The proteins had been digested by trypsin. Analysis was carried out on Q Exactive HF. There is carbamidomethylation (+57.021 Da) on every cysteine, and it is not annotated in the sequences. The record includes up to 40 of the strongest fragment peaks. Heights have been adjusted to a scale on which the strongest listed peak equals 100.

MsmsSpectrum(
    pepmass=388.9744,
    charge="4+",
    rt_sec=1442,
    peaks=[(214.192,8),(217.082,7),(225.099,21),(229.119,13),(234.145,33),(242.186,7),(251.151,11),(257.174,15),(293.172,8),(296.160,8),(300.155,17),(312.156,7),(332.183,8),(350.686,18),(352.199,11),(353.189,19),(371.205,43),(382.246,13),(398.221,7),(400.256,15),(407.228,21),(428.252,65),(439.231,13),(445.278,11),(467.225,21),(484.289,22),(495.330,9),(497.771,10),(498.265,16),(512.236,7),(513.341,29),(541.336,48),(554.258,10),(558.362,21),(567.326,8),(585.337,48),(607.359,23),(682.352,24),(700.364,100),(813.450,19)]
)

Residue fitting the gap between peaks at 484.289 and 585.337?
The match is threonine (T): gap 101.048, residue mass 101.048.

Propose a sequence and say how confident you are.
KIEGIQALDTLHSK 99%

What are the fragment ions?
700.36 [y6], 428.25 [b4], 541.34 [b5], 585.34 [y5], 371.21 [y3], 234.15 [y2], 513.34 [a5], 682.35 [y6-18], 484.29 [y4], 467.23 [DTLH internal], 225.10 [HS internal], 407.23 [y7^2+], 813.45 [y7], 350.69 [y6^2+], 300.16 [IEG internal], 498.27 [y9-17^2+], 400.26 [a4], 229.12 [LD internal], 439.23 [TLHS internal], 251.15 [LH internal], 352.20 [TLH internal], 497.77 [y9-18^2+], 214.19 [a2], 293.17 [y5^2+], 567.33 [y5-18], 242.19 [b2], 398.22 [y7-18^2+], 217.08 [DT internal]

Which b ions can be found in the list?
b2, b4 and b5.